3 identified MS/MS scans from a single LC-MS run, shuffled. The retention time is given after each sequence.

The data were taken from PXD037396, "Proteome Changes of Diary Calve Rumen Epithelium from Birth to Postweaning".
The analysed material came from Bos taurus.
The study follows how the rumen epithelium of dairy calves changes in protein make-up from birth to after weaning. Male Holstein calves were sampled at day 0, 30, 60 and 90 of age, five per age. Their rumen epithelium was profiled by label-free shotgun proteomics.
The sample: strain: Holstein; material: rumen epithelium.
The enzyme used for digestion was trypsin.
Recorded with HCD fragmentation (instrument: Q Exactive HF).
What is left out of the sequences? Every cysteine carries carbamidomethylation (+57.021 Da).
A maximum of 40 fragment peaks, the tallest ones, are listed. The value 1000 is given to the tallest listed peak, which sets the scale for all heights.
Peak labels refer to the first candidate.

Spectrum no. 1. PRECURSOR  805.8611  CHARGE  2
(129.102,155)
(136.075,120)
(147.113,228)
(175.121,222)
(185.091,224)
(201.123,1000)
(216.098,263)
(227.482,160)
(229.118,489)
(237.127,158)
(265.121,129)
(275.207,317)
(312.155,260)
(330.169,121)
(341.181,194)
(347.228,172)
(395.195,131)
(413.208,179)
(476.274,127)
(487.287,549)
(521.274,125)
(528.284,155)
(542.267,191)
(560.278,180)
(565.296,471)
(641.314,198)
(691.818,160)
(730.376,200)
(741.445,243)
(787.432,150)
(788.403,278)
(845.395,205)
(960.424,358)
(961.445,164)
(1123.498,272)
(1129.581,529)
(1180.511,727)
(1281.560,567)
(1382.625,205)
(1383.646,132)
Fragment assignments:
ion	m/z
y(1) +K	147.113
y(2) +K	275.207
y(4) +PD	487.287
y(6) +NE	730.376
y(7) +D	845.395
y(8) +D	960.424
y(9) +Y	1123.498
y(10) +G	1180.511
y(11) +T	1281.560
y(12) +T	1382.625
y(12)²⁺	691.818
b(2) +DL	229.118
b(3) +T	330.169
y(1)-H2O	129.102
b(3)-H2O	312.155
b(4)-H2O	413.208
a(2)	201.123
int PDK	341.181
imm(Y)	136.075
Best hit: DLTTGYDDNEPDKK (0.99)
Retention time: 15.1 min

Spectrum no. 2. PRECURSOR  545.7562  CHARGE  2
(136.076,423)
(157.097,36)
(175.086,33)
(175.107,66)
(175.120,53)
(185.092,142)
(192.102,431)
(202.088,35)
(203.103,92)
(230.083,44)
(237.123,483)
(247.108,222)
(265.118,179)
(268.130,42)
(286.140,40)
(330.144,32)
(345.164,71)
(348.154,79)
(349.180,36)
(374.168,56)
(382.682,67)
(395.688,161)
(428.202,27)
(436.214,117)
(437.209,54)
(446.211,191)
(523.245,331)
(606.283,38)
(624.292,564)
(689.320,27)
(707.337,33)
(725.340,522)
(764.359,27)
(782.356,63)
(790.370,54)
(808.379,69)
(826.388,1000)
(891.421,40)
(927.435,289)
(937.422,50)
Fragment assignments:
ion	m/z
y(1) +R	175.120
y(3) +SS	349.180
y(4) +S	436.214
y(5) +S	523.245
y(6) +T	624.292
y(7) +T	725.340
y(8) +T	826.388
y(9) +T	927.435
b(2) +YT	265.118
y(6)-H2O	606.283
y(8)-H2O	808.379
b(2)-H2O	247.108
b(3)-H2O	348.154
a(2)	237.123
int TT-CO	175.107
int TT-H2O	185.092
int TT	203.103
imm(Y)	136.076
Best hit: YTTTTSSSSR (0.99)
Retention time: 7.3 min

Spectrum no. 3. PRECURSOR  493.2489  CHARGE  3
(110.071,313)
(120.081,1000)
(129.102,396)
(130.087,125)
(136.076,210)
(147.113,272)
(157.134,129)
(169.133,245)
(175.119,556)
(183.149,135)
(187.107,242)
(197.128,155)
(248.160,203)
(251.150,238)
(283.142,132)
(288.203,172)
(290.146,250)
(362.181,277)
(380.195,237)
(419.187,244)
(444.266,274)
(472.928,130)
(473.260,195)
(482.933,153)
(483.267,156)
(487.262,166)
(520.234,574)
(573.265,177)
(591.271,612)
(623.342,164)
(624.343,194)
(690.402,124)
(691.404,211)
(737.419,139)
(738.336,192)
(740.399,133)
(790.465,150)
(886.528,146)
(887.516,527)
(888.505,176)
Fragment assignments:
ion	m/z
y(1) +R	175.119
y(2) +D	290.146
y(3) +E	419.187
y(4) +T	520.234
y(5) +A	591.271
y(6) +F	738.336
b(6)	740.399
y(5)-H2O	573.265
imm(F)	120.081
imm(Y)	136.076
Best hit: KLFYSTFATEDR (0.99)
Retention time: 32.7 min